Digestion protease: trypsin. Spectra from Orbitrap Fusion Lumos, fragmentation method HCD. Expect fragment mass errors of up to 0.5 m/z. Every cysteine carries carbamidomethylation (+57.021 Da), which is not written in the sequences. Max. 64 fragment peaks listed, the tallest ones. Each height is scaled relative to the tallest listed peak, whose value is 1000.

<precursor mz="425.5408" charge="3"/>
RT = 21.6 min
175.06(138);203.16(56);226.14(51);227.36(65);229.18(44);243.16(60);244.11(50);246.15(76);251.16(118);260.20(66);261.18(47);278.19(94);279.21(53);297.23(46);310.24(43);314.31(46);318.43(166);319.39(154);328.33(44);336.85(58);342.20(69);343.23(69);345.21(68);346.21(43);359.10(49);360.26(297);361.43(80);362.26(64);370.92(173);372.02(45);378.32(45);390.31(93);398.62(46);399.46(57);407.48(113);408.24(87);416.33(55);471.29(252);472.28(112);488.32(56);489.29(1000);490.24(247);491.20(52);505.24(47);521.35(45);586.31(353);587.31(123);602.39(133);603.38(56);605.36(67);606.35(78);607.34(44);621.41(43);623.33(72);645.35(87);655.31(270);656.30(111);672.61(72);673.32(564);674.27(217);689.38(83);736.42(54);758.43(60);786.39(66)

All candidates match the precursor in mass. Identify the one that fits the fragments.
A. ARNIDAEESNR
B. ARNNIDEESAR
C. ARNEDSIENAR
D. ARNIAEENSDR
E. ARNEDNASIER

ARNEDSIENAR, listed as C. b and y ions matched to peaks: 4 for A, 6 for B, 13 for C, 8 for D and 7 for E.

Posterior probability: 99%
Peak labels: 175.06: y1; 229.18: y2-NH3; 246.15: y2; 314.31: a3; 345.21: y6++; 360.26: y3; 361.43: y3 iso1; 471.29: b4; 489.29: y4; 490.24: y4 iso1; 586.31: b5; 587.31: b5 iso1; 602.39: y5; 603.38: y5 iso1; 655.31: b6-H2O; 656.30: b6-H2O iso1; 673.32: b6; 674.27: b6 iso1; 689.38: y6; 786.39: b7